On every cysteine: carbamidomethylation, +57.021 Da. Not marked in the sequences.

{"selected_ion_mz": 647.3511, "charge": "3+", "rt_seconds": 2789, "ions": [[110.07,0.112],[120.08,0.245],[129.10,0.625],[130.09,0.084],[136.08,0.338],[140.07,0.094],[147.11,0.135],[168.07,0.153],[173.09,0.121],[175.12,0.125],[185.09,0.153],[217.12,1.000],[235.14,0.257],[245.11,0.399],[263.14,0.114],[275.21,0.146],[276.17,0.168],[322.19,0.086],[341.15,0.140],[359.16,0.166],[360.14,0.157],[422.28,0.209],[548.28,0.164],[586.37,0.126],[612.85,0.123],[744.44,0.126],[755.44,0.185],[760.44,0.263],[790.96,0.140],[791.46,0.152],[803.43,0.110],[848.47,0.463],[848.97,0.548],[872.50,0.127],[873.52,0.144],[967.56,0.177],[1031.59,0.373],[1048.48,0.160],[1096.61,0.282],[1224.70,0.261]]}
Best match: TE[Methyl]DATAIKEGFDLIFKK - probable, 90%
Modifications: methylation on E2; Theoretical neutral mass: 1939.0302 Da; Backbone bonds with an ion: 9 of 16; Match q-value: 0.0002; From protein: Protein GrpE (grpE, A0A2D3NEK7); Protein positions: 118-134; Species: Prevotella intermedia; Order not fixed by the main ion series: T1-E2, T5-I7, G10-I14
Matched peaks: 120.08 = imm F, 129.10 = y1-H2O, 130.09 = y1-NH3, 147.11 = y1, 173.09 = internal AT, 217.12 = a2, 245.11 = b2, 275.21 = y2, 276.17 = internal FK, 359.16 = internal DATA, 360.14 = b3, 422.28 = y3, 612.85 = y10(2+), 755.44 = y13(2+), 790.96 = y14(2+), 791.46 = y14(2+) isotope, 848.47 = y15(2+), 848.97 = y15(2+) isotope, 967.56 = y8, 1096.61 = y9, 1224.70 = y10

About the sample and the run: The sample derives from Prevotella intermedia ATCC 25611 = DSM 20706. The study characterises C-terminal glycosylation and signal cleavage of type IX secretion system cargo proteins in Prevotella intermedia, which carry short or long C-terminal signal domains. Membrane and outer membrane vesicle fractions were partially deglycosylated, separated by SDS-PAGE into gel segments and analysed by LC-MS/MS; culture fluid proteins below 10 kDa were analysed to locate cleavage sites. Recorded for this sample: strain: ATCC 25611; medium: brain-heart infusion and tryptic soy broth with hemin, vitamin K and cysteine; time: 24 h growth. The proteins underwent trypsin digestion. The data come from Orbitrap Fusion Lumos.